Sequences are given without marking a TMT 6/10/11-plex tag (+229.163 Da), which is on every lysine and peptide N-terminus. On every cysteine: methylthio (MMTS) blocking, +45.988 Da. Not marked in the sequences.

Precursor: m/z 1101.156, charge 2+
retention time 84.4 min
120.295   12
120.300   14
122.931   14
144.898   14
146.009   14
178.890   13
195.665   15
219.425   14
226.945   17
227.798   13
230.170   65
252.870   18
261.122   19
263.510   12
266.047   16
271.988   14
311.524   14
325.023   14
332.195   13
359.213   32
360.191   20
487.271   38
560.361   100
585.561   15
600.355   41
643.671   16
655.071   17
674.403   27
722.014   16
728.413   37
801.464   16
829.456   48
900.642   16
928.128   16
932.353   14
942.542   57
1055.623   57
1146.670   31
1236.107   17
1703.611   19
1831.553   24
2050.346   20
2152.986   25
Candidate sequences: {"EQLQTLIPYVLNPSK": "very strong, 99%"}
Calculated mass: 2200.2873 Da
Explained intensity: 56%
Bonds covered: 9 of 14
Order taken from the database: P8-L11, P13-K15
Fragment ions:
  230.170 intact tag
  261.122 int(PY)
  359.213 b1
  360.191 int(PYV)
  487.271 b2
  560.361 y3
  600.355 b3
  674.403 y4
  728.413 b4
  801.464 a5
  829.456 b5
  942.542 b6
  1055.623 b7
  1146.670 y8

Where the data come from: Material from Oryctolagus cuniculus was analysed. Sample conditions: strain: New Zealand White; material: left ventricular myocardium; tmt channels: daunorubicin-treated and saline control, 3 animals each. Protein digestion was performed with trypsin. Instrument used: Q Exactive. Fragmentation used: HCD.